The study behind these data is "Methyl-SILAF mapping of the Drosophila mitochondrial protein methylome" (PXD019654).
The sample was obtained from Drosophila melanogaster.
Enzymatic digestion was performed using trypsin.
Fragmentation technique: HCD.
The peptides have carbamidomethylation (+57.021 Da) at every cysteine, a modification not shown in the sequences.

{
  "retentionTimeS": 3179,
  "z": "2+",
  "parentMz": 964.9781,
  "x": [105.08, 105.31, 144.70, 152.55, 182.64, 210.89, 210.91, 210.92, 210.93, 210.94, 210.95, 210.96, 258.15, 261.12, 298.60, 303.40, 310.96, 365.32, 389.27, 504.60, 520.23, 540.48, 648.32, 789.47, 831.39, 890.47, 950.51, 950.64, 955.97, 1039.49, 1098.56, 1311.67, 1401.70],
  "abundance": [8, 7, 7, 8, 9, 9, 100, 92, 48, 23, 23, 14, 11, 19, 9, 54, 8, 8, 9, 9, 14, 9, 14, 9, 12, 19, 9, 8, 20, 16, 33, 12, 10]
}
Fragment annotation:
  520.23 y4
  648.32 y5
  890.47 y7
  1098.56 y9
  1311.67 y11
  261.12 b2
  831.39 b7
  1039.49 b9
  258.15 y2-H2O
  955.97 precursor-H2O++
Possible peptides: {"YPLDENVAHNKKEDEK": "highly likely, 90%"}
Monoisotopic mass: 1927.9276 Da | Precursor mass error: +7.3 ppm | Explained intensity: 26% | Cleavages seen: 6 of 15 | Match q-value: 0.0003 | Observed mass: 1927.942 Da | Residues the ladder does not order: Y1-P2, L3-E5, N6-V7, A8-H9, N10-K11, E13-K16